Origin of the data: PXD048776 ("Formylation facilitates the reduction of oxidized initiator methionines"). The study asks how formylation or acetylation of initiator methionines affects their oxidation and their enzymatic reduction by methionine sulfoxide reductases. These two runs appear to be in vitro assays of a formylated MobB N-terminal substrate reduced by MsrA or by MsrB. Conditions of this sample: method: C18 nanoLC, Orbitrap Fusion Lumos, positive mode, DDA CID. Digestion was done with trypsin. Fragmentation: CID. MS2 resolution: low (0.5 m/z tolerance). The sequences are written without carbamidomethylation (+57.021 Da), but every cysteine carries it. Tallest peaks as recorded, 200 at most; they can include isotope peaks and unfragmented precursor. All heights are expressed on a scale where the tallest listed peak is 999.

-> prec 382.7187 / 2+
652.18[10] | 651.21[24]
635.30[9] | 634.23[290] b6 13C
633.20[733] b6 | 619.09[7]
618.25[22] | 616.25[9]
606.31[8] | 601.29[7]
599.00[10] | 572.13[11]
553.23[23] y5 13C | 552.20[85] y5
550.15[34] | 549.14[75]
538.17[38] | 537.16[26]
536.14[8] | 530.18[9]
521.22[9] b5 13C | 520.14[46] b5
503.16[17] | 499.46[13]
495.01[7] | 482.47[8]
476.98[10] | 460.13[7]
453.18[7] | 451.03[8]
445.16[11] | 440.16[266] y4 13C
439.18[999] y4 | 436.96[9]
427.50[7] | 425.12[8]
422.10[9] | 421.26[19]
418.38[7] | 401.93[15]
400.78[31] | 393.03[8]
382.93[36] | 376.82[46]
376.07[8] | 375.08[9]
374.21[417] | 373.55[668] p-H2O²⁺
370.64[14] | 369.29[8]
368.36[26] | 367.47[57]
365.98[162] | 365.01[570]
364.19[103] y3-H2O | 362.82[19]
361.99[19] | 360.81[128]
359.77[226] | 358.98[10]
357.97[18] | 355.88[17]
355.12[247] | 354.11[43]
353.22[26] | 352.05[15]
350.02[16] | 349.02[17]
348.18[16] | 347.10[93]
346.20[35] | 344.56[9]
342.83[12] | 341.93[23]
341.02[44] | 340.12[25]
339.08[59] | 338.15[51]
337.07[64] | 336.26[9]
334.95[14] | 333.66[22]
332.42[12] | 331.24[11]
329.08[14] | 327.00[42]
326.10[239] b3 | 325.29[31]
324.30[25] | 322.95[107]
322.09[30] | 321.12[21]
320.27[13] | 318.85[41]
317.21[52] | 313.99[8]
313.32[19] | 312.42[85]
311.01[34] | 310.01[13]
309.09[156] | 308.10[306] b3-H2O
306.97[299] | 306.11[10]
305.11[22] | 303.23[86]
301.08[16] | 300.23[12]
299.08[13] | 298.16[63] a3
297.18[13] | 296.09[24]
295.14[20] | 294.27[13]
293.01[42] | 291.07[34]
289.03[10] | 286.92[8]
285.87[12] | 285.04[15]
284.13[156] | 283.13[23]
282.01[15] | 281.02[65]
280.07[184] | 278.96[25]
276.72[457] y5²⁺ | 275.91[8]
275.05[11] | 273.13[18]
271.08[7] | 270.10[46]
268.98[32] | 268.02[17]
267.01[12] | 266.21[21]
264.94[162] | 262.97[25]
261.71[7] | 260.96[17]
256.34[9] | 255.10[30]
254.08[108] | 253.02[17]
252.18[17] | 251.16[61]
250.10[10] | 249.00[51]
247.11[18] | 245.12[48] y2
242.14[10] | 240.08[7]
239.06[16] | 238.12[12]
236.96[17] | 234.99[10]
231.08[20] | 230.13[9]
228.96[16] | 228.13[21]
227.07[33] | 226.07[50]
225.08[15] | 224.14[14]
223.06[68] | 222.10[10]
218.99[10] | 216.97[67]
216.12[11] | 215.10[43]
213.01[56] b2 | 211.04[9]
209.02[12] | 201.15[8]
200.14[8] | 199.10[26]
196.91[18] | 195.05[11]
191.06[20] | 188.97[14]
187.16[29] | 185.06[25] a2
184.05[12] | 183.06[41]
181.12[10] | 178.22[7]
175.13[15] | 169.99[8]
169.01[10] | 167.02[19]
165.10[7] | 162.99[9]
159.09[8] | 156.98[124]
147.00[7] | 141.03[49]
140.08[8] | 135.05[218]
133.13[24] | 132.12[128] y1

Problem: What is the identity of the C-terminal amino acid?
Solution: Leucine or isoleucine (L/I)

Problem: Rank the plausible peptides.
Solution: [-17.0265]-QTLGHIL
Certainty: 0.85
Alternative assignments: nothing close

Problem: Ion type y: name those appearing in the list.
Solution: y1, y2, y4 and y5.

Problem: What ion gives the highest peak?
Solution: The signal at m/z 439.18 corresponds to y4, namely the last 4 residues (GHIL), charge 1+.